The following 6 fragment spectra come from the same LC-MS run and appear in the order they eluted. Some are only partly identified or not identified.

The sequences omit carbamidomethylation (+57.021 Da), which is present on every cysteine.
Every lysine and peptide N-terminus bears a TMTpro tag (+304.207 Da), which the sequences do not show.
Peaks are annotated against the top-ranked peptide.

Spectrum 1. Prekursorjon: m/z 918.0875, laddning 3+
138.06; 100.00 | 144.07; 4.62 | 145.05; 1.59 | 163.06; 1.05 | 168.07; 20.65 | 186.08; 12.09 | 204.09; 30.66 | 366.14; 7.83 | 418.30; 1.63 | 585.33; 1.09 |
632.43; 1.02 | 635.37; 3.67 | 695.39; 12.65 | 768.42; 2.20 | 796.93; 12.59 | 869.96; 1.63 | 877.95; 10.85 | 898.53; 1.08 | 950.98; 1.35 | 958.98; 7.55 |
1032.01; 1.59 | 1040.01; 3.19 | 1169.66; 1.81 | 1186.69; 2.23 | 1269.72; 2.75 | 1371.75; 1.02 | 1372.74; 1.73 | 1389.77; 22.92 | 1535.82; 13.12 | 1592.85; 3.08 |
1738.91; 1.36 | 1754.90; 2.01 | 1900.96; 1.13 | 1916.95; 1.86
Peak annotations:
| m/z | ion |
|---|---|
| 138.06 | ox HexNAc fragment |
| 144.07 | ox HexNAc fragment |
| 168.07 | ox HexNAc-2H2O |
| 186.08 | ox HexNAc-H2O |
| 204.09 | ox HexNAc |
| 366.14 | ox HexHexNAc |
| 418.30 | b1 |
| 632.43 | b3 |
| 695.39 | Y1²⁺ |
| 768.42 | Y1+Fuc²⁺ |
| 796.93 | Y2²⁺ |
| 869.96 | Y2+Fuc²⁺ |
| 877.95 | Y3²⁺ |
| 898.53 | b5 |
| 958.98 | Y4²⁺ |
| 1040.01 | Y5²⁺ |
| 1186.69 | Y0 |
| 1389.77 | Y1 |
| 1535.82 | Y1+Fuc |
| 1592.85 | Y2 |
| 1738.91 | Y2+Fuc |
| 1754.90 | Y3 |
| 1916.95 | Y4 |
Peptide: ITLHEN[+1565.5601]R
Confidence in the match: 90%
Alternative assignments: none
Elemental formula: C105[13C]7H187N17[15N]2O59
Intensity explained: 94%
Protein: Matrix-remodeling-associated protein 5 (MXRA5, Q9NR99)

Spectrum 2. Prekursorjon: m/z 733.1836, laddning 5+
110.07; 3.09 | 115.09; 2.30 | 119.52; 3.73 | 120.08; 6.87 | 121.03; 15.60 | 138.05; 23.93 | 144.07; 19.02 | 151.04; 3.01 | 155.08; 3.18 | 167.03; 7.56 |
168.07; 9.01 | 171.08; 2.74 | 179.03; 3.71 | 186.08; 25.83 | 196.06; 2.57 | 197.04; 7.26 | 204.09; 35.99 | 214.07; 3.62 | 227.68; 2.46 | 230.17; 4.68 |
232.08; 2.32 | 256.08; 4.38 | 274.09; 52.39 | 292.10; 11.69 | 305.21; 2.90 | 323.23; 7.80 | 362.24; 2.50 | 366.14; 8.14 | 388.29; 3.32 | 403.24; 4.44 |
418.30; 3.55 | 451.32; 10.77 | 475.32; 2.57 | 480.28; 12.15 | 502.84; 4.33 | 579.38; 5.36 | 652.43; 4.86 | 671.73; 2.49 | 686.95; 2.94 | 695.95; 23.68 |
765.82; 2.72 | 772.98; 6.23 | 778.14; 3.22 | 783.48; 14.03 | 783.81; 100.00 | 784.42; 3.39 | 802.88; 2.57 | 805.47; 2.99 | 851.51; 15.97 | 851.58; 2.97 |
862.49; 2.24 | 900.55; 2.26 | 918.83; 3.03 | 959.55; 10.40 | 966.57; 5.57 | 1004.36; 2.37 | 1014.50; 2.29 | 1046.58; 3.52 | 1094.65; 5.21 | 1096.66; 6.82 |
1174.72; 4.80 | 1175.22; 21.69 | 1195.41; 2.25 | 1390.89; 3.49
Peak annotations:
| m/z | ion |
|---|---|
| 138.05 | ox HexNAc fragment |
| 144.07 | ox HexNAc fragment |
| 155.08 | GP internal |
| 168.07 | ox HexNAc-2H2O |
| 186.08 | ox HexNAc-H2O |
| 204.09 | ox HexNAc |
| 274.09 | ox NeuAc-H2O |
| 292.10 | ox NeuAc |
| 305.21 | tag ion |
| 366.14 | ox HexHexNAc |
| 403.24 | y4²⁺ |
| 418.30 | b1 |
| 451.32 | y1 |
| 475.32 | b2 |
| 480.28 | y6²⁺ |
| 502.84 | b4²⁺ |
| 579.38 | y2 |
| 652.43 | b7²⁺ |
| 686.95 | b8-H2O²⁺ |
| 695.95 | b8²⁺ |
| 772.98 | b10²⁺ |
| 783.81 | Y0³⁺ |
| 805.47 | y4 |
| 851.51 | Y1³⁺ |
| 862.49 | y5 |
| 959.55 | y6 |
| 966.57 | y13²⁺ |
| 1046.58 | y7 |
| 1175.22 | Y0²⁺ |
| 1390.89 | b8 |
Peptide: IGPKVSLSPGPEQK plus O-linked sugar of composition HexNAc2Hex2NeuAc2 (+1312.455 Da), site not determined
Confidence in the match: 90%
Alternative assignments: none

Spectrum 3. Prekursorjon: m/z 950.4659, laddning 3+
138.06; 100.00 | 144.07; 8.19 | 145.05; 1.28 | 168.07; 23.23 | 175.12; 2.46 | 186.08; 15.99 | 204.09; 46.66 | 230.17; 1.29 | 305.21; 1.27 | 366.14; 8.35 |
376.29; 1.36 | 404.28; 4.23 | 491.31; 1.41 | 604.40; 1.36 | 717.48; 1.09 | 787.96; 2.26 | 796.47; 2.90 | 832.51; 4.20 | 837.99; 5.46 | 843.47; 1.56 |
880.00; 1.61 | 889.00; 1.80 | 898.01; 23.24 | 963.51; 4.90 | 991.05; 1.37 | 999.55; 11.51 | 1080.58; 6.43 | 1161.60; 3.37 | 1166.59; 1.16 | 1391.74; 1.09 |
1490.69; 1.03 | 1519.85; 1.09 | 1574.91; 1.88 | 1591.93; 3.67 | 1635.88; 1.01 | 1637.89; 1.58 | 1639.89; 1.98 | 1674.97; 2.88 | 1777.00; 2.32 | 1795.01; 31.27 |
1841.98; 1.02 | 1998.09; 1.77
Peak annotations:
| m/z | ion |
|---|---|
| 138.06 | ox HexNAc fragment |
| 144.07 | ox HexNAc fragment |
| 168.07 | ox HexNAc-2H2O |
| 175.12 | y1 |
| 186.08 | ox HexNAc-H2O |
| 204.09 | ox HexNAc |
| 305.21 | tag ion |
| 366.14 | ox HexHexNAc |
| 376.29 | a1 |
| 404.28 | b1 |
| 491.31 | b2 |
| 604.40 | b3 |
| 717.48 | b4 |
| 796.47 | Y0²⁺ |
| 832.51 | b5 |
| 898.01 | Y1²⁺ |
| 999.55 | Y2²⁺ |
| 1080.58 | Y3²⁺ |
| 1161.60 | Y4²⁺ |
| 1591.93 | Y0 |
| 1795.01 | Y1 |
| 1998.09 | Y2 |
Peptide: VSLLDN[+1257.4494]GTLTVR
Confidence in the match: 90%
Alternative assignments: none
Elemental formula: C111[13C]7H202N20[15N]2O57
Intensity explained: 89%
Protein: Matrix-remodeling-associated protein 5 (MXRA5, Q9NR99)

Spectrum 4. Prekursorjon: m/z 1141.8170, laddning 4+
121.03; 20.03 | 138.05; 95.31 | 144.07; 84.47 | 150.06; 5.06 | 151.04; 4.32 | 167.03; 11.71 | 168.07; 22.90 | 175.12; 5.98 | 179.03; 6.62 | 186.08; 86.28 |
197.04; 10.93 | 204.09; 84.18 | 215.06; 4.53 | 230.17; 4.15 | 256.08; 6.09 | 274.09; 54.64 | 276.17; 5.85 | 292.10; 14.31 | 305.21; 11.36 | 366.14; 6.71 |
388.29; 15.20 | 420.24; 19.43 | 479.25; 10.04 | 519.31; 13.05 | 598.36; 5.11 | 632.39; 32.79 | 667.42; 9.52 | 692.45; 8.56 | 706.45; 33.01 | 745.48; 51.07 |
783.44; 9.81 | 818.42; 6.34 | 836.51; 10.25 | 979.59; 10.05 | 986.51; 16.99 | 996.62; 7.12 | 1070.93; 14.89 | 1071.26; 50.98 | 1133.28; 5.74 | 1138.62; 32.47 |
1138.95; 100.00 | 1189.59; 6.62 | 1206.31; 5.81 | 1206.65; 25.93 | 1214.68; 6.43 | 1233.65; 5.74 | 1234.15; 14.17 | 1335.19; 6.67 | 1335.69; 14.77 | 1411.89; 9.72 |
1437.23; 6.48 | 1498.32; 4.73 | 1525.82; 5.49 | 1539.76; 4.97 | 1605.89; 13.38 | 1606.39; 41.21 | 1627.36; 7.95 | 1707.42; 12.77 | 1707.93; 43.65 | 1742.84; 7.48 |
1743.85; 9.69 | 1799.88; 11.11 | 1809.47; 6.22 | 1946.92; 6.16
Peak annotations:
| m/z | ion |
|---|---|
| 138.05 | ox HexNAc fragment |
| 144.07 | ox HexNAc fragment |
| 168.07 | ox HexNAc-2H2O |
| 175.12 | y1 |
| 186.08 | ox HexNAc-H2O |
| 204.09 | ox HexNAc |
| 274.09 | ox NeuAc-H2O |
| 276.17 | y2 |
| 292.10 | ox NeuAc |
| 305.21 | tag ion |
| 366.14 | ox HexHexNAc |
| 420.24 | b1 |
| 519.31 | b2 |
| 632.39 | b3 |
| 667.42 | PHK internal |
| 706.45 | b7²⁺ |
| 745.48 | b4 |
| 783.44 | y7 |
| 836.51 | b9²⁺ |
| 979.59 | b6 |
| 1070.93 | Y0³⁺ |
| 1071.26 | Y0³⁺ 13C |
| 1138.62 | Y1³⁺ |
| 1138.95 | Y1³⁺ 13C |
| 1214.68 | b16²⁺ |
| 1233.65 | y19²⁺ |
| 1234.15 | y19²⁺ 13C |
| 1411.89 | b7 |
| 1539.76 | y14 |
| 1605.89 | Y0²⁺ |
| 1606.39 | Y0²⁺ 13C |
| 1707.42 | Y1²⁺ |
| 1707.93 | Y1²⁺ 13C |
| 1799.88 | y16 |
Peptide: DVLLPHKPYPEVSQSEPAPLETR plus O-linked sugar of composition HexNAc3Hex1NeuAc2 (+1353.482 Da), site not determined
Confidence in the match: 90%
Alternative assignments: none

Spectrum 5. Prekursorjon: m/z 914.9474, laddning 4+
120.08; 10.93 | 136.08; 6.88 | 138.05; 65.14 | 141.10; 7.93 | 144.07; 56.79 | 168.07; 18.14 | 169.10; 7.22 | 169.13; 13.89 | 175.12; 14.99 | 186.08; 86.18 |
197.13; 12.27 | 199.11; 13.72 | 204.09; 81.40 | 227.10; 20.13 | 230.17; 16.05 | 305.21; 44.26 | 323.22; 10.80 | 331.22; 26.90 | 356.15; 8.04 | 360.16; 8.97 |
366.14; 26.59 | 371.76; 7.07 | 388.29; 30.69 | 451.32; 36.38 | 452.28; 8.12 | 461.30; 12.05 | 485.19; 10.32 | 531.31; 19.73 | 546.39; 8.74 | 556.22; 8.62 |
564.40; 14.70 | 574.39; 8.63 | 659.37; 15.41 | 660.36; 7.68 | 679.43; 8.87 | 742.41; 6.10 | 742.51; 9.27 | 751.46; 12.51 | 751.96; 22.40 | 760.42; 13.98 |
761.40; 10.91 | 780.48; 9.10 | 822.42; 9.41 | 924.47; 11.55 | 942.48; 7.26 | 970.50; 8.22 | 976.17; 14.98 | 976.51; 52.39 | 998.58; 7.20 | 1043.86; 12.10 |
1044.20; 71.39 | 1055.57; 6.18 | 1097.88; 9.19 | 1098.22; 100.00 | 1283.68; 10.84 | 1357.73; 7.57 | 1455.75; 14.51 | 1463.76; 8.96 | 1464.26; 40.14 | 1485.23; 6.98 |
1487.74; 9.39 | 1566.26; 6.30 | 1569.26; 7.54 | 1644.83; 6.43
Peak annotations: -
Peptide: no reliable match

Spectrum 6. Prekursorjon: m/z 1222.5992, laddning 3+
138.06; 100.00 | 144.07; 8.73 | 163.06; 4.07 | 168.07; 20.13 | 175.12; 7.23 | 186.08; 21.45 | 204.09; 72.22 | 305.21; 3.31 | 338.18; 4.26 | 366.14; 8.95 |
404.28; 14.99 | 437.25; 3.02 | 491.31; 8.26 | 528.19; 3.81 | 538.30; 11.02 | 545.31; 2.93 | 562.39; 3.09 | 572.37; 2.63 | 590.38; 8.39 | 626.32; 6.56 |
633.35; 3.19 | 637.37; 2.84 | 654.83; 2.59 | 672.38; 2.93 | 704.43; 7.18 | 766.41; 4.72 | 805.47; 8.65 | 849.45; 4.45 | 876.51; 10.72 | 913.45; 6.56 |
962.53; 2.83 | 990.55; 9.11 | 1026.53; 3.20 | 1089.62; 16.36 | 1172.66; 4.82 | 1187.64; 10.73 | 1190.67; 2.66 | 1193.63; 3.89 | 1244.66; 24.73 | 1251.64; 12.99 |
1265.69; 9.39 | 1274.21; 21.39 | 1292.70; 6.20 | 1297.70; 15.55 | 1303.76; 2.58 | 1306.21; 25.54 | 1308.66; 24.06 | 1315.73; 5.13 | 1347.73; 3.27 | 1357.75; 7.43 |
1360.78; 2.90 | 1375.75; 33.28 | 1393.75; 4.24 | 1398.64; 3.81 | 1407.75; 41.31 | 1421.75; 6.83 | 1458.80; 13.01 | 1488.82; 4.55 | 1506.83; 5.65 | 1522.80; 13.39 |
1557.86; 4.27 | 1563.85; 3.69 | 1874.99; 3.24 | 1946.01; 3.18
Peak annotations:
| m/z | ion |
|---|---|
| 138.06 | ox HexNAc fragment |
| 144.07 | ox HexNAc fragment |
| 168.07 | ox HexNAc-2H2O |
| 175.12 | y1 |
| 186.08 | ox HexNAc-H2O |
| 204.09 | ox HexNAc |
| 305.21 | tag ion |
| 338.18 | y2 |
| 366.14 | ox HexHexNAc |
| 404.28 | b1 |
| 437.25 | y3 |
| 491.31 | b2 |
| 528.19 | ox Hex2HexNAc |
| 538.30 | y4 |
| 562.39 | a3 |
| 572.37 | b3-H2O |
| 590.38 | b3 |
| 626.32 | y10²⁺ |
| 637.37 | y5 |
| 654.83 | y11²⁺ |
| 704.43 | b4 |
| 766.41 | y6 |
| 805.47 | b5 |
| 849.45 | y7-CH4SO |
| 876.51 | b6 |
| 913.45 | y7 |
| 962.53 | y8-CH4SO |
| 990.55 | b7 |
| 1026.53 | y8 |
| 1089.62 | b8 |
| 1172.66 | b9-H2O |
| 1187.64 | y10-CH4SO |
| 1190.67 | b9 |
| 1244.66 | y11-CH4SO |
| 1251.64 | y10 |
| 1303.76 | b10 |
| 1306.21 | Y0²⁺ |
| 1308.66 | y11 |
| 1357.75 | y12-CH4SO |
| 1360.78 | b11 |
| 1407.75 | Y1²⁺ |
| 1421.75 | y12 |
| 1458.80 | y13-CH4SO |
| 1522.80 | y13 |
| 1557.86 | y14-CH4SO |
Peptide: VSVNTAN[+1054.3700]VTLGPQLM[+15.9949]EVTVYR
Confidence in the match: 90%
Alternative assignments: none
Elemental formula: C148[13C]7H258N30[15N]2O66S
Intensity explained: 81%
Protein: Transmembrane glycoprotein NMB (GPNMB, Q14956)

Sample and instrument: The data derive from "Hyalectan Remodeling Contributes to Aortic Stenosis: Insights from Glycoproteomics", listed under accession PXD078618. The sample under study is from Homo sapiens. Guanidine HCl extracts of valve leaflets; reduction, alkylation, trypsin/LysC digestion, C18 cleanup, TMTpro 16plex labelling, HILIC-Z glycopeptide enrichment into 16 fractions; nanoLC C18 on Orbitrap Ascend with HCD-alt-EThcD. Conditions of this sample: material: aortic valve leaflet; extract: guanidine HCl extract, glycopeptide enriched (HILIC-Z); multiplexed groups: control valve, noncalcified and calcified regions of diseased valve, pooled reference. The digest was prepared with trypsin. Spectra were recorded on Orbitrap Ascend using HCD fragmentation.